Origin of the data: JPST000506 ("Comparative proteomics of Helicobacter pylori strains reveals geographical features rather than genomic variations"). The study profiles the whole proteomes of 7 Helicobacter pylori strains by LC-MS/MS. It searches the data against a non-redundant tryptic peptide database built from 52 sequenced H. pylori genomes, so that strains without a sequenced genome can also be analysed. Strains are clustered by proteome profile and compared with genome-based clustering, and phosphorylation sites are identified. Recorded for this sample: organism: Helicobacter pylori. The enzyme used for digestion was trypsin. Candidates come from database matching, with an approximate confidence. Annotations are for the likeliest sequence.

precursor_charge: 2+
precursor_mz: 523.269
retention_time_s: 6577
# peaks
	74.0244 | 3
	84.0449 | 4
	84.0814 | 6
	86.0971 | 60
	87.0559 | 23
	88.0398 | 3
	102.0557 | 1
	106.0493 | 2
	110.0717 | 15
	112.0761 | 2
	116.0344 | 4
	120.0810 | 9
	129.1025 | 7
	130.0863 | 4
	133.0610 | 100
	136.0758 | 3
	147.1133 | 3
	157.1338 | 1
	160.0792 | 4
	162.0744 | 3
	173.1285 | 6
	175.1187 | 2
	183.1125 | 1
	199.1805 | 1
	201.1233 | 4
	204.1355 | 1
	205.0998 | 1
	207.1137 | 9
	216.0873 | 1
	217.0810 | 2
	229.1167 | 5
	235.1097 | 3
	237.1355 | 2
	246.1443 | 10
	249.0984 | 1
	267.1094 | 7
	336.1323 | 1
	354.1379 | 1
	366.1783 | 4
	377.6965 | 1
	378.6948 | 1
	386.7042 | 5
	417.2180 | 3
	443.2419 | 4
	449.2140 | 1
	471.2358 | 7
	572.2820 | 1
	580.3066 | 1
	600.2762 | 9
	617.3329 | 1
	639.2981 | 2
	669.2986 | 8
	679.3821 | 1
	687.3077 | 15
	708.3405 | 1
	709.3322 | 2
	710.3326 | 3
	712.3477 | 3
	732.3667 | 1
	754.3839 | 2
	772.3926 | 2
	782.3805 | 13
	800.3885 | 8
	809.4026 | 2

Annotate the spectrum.
mz,ion
84.0449,imm(E-H2O)
86.0971,imm(L/I)
87.0559,imm(N)
102.0557,imm(E)
110.0717,imm(H)
116.0344,y1-NH3
120.0810,imm(F)
133.0610,y1
173.1285,int(SL-CO)
183.1125,int(SL-H2O)
201.1233,int(SL)
207.1137,a2
217.0810,int(ES)
229.1167,y2-NH3
235.1097,b2
237.1355,int(VH)
246.1443,y2
249.0984,int(HE-H2O)
267.1094,int(HE)
336.1323,int(HES-H2O)
354.1379,int(HES)
366.1783,int(VHE)
443.2419,a4
471.2358,b4
572.2820,a5
600.2762,b5
669.2986,b6-H2O
687.3077,b6
772.3926,a7
782.3805,b7-H2O
800.3885,b7

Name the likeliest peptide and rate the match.
SFVHESLLN - 99%

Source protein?
Citrate synthase (gltA, P56062, Helicobacter pylori), residues 112 to 120.

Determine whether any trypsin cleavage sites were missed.
Count: 0.